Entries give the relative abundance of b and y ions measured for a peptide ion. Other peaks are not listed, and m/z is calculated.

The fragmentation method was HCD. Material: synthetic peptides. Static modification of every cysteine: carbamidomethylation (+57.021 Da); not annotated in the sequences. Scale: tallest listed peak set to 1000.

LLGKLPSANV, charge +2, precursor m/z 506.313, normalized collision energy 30
118.086  230 [y1], 227.175  330 [b2], 232.129  180 [y2], 412.292  80 [b4], 487.251  400 [y5], 525.376  210 [b5]
600.335  110 [y6], 780.498  200 [b8], 785.452  1000 [y8], 894.541  130 [b9], 898.536  210 [y9]

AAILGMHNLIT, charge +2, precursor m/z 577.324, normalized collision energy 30
120.066  360 [y1], 143.081  120 [b2], 233.150  210 [y2], 256.166  540 [b3], 369.250  100 [b4], 404.710  90 [b8++]
426.271  20 [b5], 461.252  120 [b9++], 557.312  10 [b6], 597.336  40 [y5], 694.370  50 [b7], 728.376  20 [y6]
785.397  160 [y7], 808.413  480 [b8], 898.482  170 [y8], 921.497  1000 [b9], 1011.566  40 [y9], 1034.582  140 [b10]

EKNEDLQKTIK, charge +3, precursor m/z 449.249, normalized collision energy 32
147.113  1000 [y1], 245.173  40 [y4++], 258.145  90 [b2], 260.197  260 [y2], 309.203  40 [y5++], 361.245  480 [y3]
365.745  570 [y6++], 372.188  110 [b3], 423.258  210 [y7++], 487.779  270 [y8++], 489.340  710 [y4], 617.398  420 [y5]
730.482  140 [y6], 845.509  190 [y7], 974.552  190 [y8]